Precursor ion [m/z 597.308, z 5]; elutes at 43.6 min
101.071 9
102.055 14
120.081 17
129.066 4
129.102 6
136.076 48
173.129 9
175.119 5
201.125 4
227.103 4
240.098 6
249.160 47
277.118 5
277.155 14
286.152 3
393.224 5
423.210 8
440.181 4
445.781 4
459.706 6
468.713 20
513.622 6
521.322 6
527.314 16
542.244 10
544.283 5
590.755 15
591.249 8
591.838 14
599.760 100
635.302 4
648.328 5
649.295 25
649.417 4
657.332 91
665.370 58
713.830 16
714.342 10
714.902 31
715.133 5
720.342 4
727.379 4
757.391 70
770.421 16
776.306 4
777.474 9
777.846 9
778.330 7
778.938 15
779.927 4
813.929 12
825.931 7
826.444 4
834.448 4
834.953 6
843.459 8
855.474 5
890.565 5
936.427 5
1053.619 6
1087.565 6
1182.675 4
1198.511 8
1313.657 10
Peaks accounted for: 175.12: y1 +R; 393.22: y3 +AF; 521.32: y4 +K; 649.42: y5 +K; 777.47: y6 +Q; 890.57: y7 +I; 445.78: y7++; 1053.62: y8 +Y; 527.31: y8++; 1182.68: y9 +E; 591.84: y9++; 665.37: y10++ +F; 714.90: y11++ +V; 778.94: y12++ +Q; 843.46: y13++ +E; 286.15: b2 +ER; 423.21: b3 +H; 649.30: b5 +PE; 720.34: b6 +A; 936.43: b8 +TD; 468.71: b8++; 542.24: b9++ +F; 1198.51: b10 +D; 599.76: b10++; 777.85: b13++ +VEQ; 770.42: y12-NH3++; 834.45: y13-H2O++; 834.95: y13-NH3++; 459.71: b8-H2O++; 590.76: b10-H2O++; 591.25: b10-NH3++; 102.06: a1; 227.10: internal PE; 277.12: internal FE; 440.18: internal FEY; 101.07: imm. Q; 120.08: imm. F; 136.08: imm. Y
Rank 1: ERHPEATDFDVEQVFEYIQKKAFR, probability 0.90
Modified residues: none
Elemental formula: C135H200N36O41
Calculated mass: 2981.4672 Da
Matched intensity: 59%
Bond coverage: 19 of 23
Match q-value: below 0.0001
Protein's organism: Akkermansia muciniphila
Observed mass: 2981.504 Da
Residues whose order the peaks leave open: E1-R2, P4-E5, T7-D8, A22-F23
Likely interfering peptide: YLSLPETMKEYFLR, 3+, precursor 597.31. Ions: 277.16: b2; 727.38: y5; 855.47: y6; 1087.57: y8; 1313.66: y10

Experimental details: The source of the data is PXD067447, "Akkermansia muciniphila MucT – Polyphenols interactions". The biological material was derived from Akkermansia muciniphila ATCC BAA-835. Sample conditions: strain: MucT (ATCC BAA-835); material: cells; medium: basal medium; treatment: vehicle control; time: 12 h. The protein sample was treated with trypsin for digestion. Which instrument and fragmentation? Orbitrap Exploris 480 and HCD.